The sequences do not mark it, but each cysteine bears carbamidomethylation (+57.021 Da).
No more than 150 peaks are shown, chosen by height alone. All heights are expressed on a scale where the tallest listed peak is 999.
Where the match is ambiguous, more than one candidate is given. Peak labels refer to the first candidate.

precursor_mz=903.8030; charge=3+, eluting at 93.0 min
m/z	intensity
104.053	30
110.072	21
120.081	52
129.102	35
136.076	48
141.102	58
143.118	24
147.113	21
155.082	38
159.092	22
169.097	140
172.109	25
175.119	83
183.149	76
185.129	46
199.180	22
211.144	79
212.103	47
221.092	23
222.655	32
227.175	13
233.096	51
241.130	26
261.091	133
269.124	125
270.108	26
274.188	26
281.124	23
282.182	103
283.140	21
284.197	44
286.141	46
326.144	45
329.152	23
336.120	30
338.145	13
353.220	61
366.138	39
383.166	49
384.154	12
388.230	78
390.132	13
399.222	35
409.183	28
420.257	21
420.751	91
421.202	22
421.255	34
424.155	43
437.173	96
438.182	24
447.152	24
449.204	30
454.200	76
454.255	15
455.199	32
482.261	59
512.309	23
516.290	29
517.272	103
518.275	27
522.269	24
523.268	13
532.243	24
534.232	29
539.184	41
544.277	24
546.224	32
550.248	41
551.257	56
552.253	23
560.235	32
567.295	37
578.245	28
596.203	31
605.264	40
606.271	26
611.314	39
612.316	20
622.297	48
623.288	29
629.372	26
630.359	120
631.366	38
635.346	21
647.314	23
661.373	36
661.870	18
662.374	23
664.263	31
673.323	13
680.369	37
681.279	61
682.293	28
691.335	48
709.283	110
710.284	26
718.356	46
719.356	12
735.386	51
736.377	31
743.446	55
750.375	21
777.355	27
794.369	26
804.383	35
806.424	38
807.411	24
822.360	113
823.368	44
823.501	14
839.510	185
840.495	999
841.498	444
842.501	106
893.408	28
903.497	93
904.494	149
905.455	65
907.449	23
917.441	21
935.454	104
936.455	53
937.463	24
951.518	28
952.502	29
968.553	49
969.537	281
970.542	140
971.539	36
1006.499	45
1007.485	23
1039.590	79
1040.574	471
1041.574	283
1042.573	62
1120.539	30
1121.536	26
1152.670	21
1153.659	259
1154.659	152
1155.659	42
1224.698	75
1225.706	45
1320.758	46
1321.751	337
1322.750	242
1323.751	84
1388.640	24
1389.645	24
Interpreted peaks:
175.119 y_1
274.188 y_2
388.230 y_3
517.272 y_4
630.359 y_5
743.446 y_6
840.495 y_7
420.751 y_7(2+)
969.537 y_8
1040.574 y_9
1153.659 y_10
1224.698 y_11
1321.751 y_12
661.373 y_12(2+)
261.091 b_2
424.155 b_3
539.184 b_4
596.203 b_5
709.283 b_6
822.360 b_7
935.454 b_8
1006.499 b_9
1120.539 b_11
1388.640 b_14
951.518 y_8-18
952.502 y_8-17
917.441 b_8-18
233.096 a_2
141.102 internal PA-28
155.082 internal GP
169.097 internal PA
183.149 internal PL-28
185.129 internal IA
199.180 internal IL-28
211.144 internal PL
212.103 internal NP
227.175 internal IL
269.124 internal PGN
282.182 internal PAL
283.140 internal NPA
284.197 internal GIL
286.141 internal DGI
326.144 internal GPGN
336.120 internal YDG
353.220 internal PALA
399.222 internal DGIL
449.204 internal YDGI
482.261 internal PALAE
104.053 immonium M
136.076 immonium Y
421.255 y_7(2+) iso1
518.275 y_4 iso1
631.366 y_5 iso1
661.870 y_12(2+) iso1
662.374 y_12(2+) iso2
710.284 b_6 iso1
823.368 b_7 iso1
841.498 y_7 iso1
842.501 y_7 iso2
936.455 b_8 iso1
937.463 b_8 iso2
970.542 y_8 iso1
971.539 y_8 iso2
1041.574 y_9 iso1
1042.573 y_9 iso2
1121.536 b_11 iso1
1154.659 y_10 iso1
1155.659 y_10 iso2
1225.706 y_11 iso1
1322.750 y_12 iso1
1323.751 y_12 iso2
1389.645 b_14 iso1
Best match: MEYDGILIAGGPGNPALAEPLIQ[+0.9840]NVR - fairly confident, 95%
Mods: deamidation on Q23; Chemical formula: C120H193N31O38S; Monoisotopic mass: 2708.3844 Da; Mass error: +1.0 ppm; Explained intensity: 71%; Bond coverage: 21 of 25

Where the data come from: Sample organism: Homo sapiens. Conditions of this sample: material: liver tissue; method: LC-MS/MS, Q Exactive HF. Peptides were generated by digestion with trypsin. Peptides were fragmented with HCD.